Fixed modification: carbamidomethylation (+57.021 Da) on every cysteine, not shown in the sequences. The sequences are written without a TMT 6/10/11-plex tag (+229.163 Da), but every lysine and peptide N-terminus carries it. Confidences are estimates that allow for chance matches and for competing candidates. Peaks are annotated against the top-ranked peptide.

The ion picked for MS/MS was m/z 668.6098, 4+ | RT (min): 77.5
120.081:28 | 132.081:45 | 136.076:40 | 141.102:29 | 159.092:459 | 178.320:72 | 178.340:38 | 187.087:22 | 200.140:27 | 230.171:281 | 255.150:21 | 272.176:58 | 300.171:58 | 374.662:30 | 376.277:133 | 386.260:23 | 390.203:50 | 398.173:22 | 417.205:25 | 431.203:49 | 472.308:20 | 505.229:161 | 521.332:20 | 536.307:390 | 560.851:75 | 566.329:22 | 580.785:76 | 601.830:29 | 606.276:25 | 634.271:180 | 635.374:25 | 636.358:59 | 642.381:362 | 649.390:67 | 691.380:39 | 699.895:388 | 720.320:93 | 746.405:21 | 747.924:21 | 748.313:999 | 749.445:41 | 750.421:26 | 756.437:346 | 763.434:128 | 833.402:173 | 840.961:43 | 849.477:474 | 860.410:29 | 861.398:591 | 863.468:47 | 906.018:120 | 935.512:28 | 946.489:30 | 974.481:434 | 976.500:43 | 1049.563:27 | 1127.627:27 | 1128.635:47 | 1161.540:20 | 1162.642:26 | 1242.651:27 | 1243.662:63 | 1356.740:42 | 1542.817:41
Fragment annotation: y(1) +K at 376.28, y(2) +C at 536.31, y(3) +I at 649.39, y(4) +N at 763.43, y(5)²⁺ +K at 560.85, y(6)²⁺ +Y at 642.38, y(7)²⁺ +D at 699.90, y(8)²⁺ +L at 756.44, y(9)²⁺ +W at 849.48, y(10)²⁺ +L at 906.02, b(1) +C at 390.20, b(2) +D at 505.23, b(3) +E at 634.27, b(4) +N at 748.31, b(5) +I at 861.40, b(6) +L at 974.48, y(4)-NH3 at 746.41, y(7)-NH3²⁺ at 691.38, y(8)-NH3²⁺ at 747.92, y(9)-NH3²⁺ at 840.96, b(11)-NH3²⁺ at 946.49, a(3) at 606.28, a(4) at 720.32, a(5) at 833.40, internal LW-CO at 272.18, internal LW at 300.17, internal KN at 472.31, internal YK at 521.33, internal YKN at 635.37, internal DYK at 636.36, internal LDYK at 749.45, imm(Y) at 136.08, imm(W) at 159.09, tag ion at 230.17
Top hit: CDENILWLDYKNICK, 0.99
Mods: only the fixed ones
Bond coverage: 14 of 14
Source protein: Pyruvate kinase PKM (PKM, P14618)
Position in protein: 152-166
Protein's organism: Homo sapiens
Precursor neutral mass: 2670.410 Da
Residues the ladder does not order: none

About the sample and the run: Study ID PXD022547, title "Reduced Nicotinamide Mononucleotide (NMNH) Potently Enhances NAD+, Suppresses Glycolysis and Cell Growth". Species of origin: Homo sapiens. Conditions of this sample: material: cultured cells. Digestion enzyme: trypsin. For these measurements the instrument was Orbitrap Fusion Lumos and fragmentation was done by HCD.